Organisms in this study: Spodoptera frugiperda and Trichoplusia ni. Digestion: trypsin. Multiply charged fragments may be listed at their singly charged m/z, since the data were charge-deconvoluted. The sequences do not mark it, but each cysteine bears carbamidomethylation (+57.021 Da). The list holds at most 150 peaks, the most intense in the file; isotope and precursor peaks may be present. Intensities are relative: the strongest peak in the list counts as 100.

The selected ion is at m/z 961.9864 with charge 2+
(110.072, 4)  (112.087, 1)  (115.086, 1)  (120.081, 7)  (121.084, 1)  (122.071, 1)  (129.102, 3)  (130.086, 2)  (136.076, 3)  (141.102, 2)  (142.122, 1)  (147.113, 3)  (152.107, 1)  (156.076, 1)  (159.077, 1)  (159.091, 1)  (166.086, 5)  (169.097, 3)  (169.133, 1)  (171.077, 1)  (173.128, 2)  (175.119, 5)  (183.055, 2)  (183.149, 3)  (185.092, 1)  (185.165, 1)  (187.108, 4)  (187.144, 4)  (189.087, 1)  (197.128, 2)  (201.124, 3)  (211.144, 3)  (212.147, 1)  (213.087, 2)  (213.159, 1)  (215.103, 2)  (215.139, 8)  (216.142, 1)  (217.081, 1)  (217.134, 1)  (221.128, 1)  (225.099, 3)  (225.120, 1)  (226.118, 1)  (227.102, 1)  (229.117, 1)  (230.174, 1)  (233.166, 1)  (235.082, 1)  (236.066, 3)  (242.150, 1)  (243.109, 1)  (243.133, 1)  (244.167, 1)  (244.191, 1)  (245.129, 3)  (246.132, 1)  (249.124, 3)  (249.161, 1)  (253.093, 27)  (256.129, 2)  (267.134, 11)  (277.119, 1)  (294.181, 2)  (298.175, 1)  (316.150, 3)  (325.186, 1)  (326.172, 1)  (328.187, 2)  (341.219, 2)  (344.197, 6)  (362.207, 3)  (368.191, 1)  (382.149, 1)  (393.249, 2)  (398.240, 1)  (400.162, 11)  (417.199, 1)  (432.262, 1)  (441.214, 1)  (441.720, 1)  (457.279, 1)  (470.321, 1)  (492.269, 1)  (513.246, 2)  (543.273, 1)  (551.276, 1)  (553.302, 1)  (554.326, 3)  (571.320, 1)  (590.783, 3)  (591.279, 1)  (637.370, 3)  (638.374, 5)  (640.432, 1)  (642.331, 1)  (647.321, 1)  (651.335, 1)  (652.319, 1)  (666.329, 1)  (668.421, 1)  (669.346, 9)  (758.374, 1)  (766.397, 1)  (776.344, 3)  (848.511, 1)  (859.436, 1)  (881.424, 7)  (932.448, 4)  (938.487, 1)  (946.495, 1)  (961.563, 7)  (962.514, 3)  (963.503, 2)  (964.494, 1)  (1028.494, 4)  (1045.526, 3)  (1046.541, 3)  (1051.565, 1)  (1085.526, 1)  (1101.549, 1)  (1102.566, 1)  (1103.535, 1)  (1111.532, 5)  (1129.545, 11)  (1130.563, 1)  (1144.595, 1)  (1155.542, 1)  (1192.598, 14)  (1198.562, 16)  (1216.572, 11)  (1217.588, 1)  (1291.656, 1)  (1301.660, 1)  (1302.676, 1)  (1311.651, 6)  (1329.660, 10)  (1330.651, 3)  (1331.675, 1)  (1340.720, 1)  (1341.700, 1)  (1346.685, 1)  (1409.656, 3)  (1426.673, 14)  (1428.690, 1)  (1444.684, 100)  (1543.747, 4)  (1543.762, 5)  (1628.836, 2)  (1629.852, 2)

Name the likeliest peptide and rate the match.
DHFLRPDFTSLDVLTF (99%)

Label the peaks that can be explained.
y1 166.086; y2 267.134; b2 253.093; b3 400.162; b4 513.246; b5 669.346; b6 766.397; b7 881.424; b8 1028.494; b9 1129.545; b10 1216.572; b11 1329.660; b12 1444.684; b13 1543.747; y2-H2O 249.124; y3-H2O 362.207; b2-H2O 235.082; b3-H2O 382.149; b5-H2O 651.335; b5-NH3 652.319; b9-H2O 1111.532; b10-H2O 1198.562; b11-H2O 1311.651; b12-H2O 1426.673; a2 225.099; a9 1101.549; a11 1301.660; int. TS-H2O 171.077; int. SL-CO 173.128; int. PD-CO 185.092; int. VL-CO 185.165; int. DV-CO 187.108; int. LT-CO 187.144; int. TS 189.087; int. LT-H2O 197.128; int. SL 201.124; int. PD 213.087; int. VL 213.159; int. DV 215.103; int. LT 215.139; int. LD 229.117; int. SLD 316.150; int. LDV 328.187; int. TSLD 417.199; imm(H) 110.072; imm(R-NH3) 112.087; imm(F) 120.081; imm(F) isotope 121.084; int. LT isotope 216.142

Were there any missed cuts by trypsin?
None were missed.

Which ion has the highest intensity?
The peak at m/z 1444.684 is b12: the first 12 residues (DHFLRPDFTSLD), charge 1+.

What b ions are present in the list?
b2, b3, b4, b5, b6, b7, b8, b9, b10, b11, b12 and b13.